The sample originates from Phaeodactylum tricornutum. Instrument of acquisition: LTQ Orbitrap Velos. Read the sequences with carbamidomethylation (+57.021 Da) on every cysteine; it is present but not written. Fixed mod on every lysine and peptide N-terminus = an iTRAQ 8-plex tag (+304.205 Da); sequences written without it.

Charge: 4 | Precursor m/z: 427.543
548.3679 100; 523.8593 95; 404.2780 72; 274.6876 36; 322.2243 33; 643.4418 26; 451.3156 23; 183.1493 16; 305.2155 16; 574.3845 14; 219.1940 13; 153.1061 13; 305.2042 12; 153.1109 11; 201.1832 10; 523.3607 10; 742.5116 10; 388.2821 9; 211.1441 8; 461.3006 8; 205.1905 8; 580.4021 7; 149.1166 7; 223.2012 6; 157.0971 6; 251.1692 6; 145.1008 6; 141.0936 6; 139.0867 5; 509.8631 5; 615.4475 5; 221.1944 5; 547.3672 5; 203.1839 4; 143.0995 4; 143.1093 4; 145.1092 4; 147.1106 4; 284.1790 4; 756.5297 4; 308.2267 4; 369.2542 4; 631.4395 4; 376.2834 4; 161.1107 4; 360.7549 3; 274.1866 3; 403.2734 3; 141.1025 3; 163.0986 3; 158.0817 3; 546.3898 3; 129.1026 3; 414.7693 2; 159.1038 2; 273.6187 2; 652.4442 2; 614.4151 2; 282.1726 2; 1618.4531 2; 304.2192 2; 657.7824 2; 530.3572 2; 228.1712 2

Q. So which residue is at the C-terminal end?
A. Residue: lysine (K).

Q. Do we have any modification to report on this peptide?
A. None.

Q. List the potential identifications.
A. VPLKIPK
Posterior probability: 99%

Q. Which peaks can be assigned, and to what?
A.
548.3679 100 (y(2)); 523.8593 95 (b(4) 2+); 404.2780 72 (b(1)); 274.6876 36 (y(2) 2+); 322.2243 33 (unknown); 643.4418 26 (y(3)-H2O); 451.3156 23 (y(1)); 183.1493 16 (int. PL-CO); 305.2155 16 (intact tag); 574.3845 14 (unknown); 219.1940 13 (unknown); 153.1061 13 (unknown); 305.2042 12 (unknown); 153.1109 11 (unknown); 201.1832 10 (unknown); 523.3607 10 (unknown); 742.5116 10 (unknown); 388.2821 9 (unknown); 211.1441 8 (int. PL); 461.3006 8 (unknown); 205.1905 8 (unknown); 580.4021 7 (b(5) 2+); 149.1166 7 (unknown); 223.2012 6 (unknown); 157.0971 6 (unknown); 251.1692 6 (unknown); 145.1008 6 (unknown); 141.0936 6 (unknown); 139.0867 5 (unknown); 509.8631 5 (unknown); 615.4475 5 (unknown); 221.1944 5 (unknown); 547.3672 5 (unknown); 203.1839 4 (unknown); 143.0995 4 (unknown); 143.1093 4 (unknown); 145.1092 4 (unknown); 147.1106 4 (unknown); 284.1790 4 (unknown); 756.5297 4 (int. PLKI); 308.2267 4 (unknown); 369.2542 4 (unknown); 631.4395 4 (unknown); 376.2834 4 (a(1)); 161.1107 4 (unknown); 360.7549 3 (unknown); 274.1866 3 (unknown); 403.2734 3 (unknown); 141.1025 3 (unknown); 163.0986 3 (unknown); 158.0817 3 (unknown); 546.3898 3 (int. LK); 129.1026 3 (unknown); 414.7693 2 (unknown); 159.1038 2 (unknown); 273.6187 2 (unknown); 652.4442 2 (y(6) 2+); 614.4151 2 (b(3)); 282.1726 2 (unknown); 1618.4531 2 (unknown); 304.2192 2 (unknown); 657.7824 2 (unknown); 530.3572 2 (y(2)-H2O); 228.1712 2 (unknown)

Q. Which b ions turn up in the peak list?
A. b1, b3, b4 and b5.

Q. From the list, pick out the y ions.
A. y1, y2 and y6.

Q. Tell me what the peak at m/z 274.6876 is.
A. mz=274.6876; ion=y(2) 2+; description=the last 2 residues (PK), charge 2+